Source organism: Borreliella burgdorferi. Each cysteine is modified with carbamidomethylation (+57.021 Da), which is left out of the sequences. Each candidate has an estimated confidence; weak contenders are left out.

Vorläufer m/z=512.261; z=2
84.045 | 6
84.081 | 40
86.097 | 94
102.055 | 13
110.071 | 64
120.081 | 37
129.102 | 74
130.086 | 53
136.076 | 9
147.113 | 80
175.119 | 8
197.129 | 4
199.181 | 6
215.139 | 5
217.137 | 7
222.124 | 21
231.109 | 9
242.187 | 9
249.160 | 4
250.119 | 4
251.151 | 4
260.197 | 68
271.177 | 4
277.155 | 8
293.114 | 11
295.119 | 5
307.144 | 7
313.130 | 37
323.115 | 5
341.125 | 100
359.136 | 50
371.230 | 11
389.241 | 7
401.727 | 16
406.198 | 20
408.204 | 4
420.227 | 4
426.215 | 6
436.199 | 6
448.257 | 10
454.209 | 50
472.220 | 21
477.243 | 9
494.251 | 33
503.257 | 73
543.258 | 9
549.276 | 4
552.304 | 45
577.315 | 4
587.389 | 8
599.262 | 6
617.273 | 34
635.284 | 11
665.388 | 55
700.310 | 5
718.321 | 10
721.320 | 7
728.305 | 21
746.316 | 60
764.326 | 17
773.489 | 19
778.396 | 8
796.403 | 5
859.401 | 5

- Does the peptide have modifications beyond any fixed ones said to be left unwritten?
  Yes; acetylation on the N-terminus and oxidation on W2.

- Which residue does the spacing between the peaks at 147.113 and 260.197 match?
  Taking the difference yields 113.084, in agreement with leucine or isoleucine (L/I), residue mass 113.084.

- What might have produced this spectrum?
  (ac)-NW(ox)EYLLK (confidence 0.98)

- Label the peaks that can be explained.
  341.125 (b2-H2O), 86.097 (immonium L/I), 147.113 (y1), 129.102 (y1-H2O), 503.257 (p-H2O++), 260.197 (y2), 746.316 (b5-H2O), 665.388 (y5), 130.086 (y1-NH3), 359.136 (b2), 84.081 (immonium K-NH3), 406.198 (internal-EYL), 764.326 (b5), 102.055 (immonium E), 293.114 (internal-EY), 136.076 (immonium Y), 242.187 (y2-H2O), 277.155 (internal-YL), 84.045 (immonium E-H2O), 859.401 (b6-H2O), 249.160 (internal-YL-CO)

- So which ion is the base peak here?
  The peak at m/z 341.125 comes from b2-H2O, that is, the first 2 residues (NW), charge 1+ after loss of water.

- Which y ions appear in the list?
  y1, y2 and y5.